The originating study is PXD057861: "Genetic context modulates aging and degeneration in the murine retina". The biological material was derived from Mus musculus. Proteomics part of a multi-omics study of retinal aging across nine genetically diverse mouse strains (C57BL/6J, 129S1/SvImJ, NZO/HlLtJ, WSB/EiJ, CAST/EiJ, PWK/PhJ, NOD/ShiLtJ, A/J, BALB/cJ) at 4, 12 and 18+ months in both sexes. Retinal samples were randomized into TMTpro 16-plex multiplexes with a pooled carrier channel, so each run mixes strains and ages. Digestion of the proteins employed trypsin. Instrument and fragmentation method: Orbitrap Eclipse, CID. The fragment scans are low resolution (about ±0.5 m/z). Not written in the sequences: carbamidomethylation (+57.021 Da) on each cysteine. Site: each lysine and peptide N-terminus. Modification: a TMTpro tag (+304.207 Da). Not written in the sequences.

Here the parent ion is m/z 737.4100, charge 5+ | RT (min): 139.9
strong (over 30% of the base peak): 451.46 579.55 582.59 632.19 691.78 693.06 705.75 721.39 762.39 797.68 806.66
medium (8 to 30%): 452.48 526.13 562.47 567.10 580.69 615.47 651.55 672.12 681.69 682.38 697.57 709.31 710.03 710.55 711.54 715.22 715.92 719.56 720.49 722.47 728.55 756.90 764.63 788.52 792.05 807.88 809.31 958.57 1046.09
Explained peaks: y1 = 451.46; y1 13C = 452.48; y2-NH3 = 562.47; y7(2+) = 567.10; y2 = 579.55; y2 13C = 580.69; b4 = 719.56; b5-H2O = 788.52; b5 = 806.66
Candidate sequences:
* TAELSPFIVFIAPTDQGTQTEALQQLQK, possible